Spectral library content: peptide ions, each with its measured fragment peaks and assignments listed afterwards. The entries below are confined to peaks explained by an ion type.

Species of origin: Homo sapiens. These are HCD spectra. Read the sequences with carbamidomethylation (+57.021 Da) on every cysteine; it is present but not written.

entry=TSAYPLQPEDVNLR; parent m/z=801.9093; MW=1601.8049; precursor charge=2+
| MZ | Abund | annotation |
| --- | --- | --- |
| 136.076 | 172 | Imm-Y |
| 171.076 | 185 | b2-H2O |
| 175.118 | 62 | y1 |
| 183.149 | 124 | int(PL-CO) |
| 189.087 | 62 | b2 |
| 211.144 | 148 | int(PL) |
| 242.113 | 549 | b3-H2O |
| 260.124 | 354 | b3 |
| 339.202 | 332 | int(PLQ) |
| 395.192 | 146 | a4 |
| 423.186 | 60 | b4 |
| 476.744 | 99 | y8-H2O++ |
| 484.285 | 32 | y4-NH3 |
| 501.314 | 140 | y4 |
| 582.303 | 58 | y10-NH3++ |
| 590.819 | 160 | y10++ |
| 616.340 | 63 | y5 |
| 672.353 | 75 | y11++ |
| 842.436 | 1000 | y7 |
| 953.471 | 84 | y8-NH3 |
| 970.495 | 164 | y8 |
| 1083.583 | 125 | y9 |
| 1163.599 | 41 | y10-NH3 |
| 1180.630 | 970 | y10 |
$$$$
Match confidence: 0.99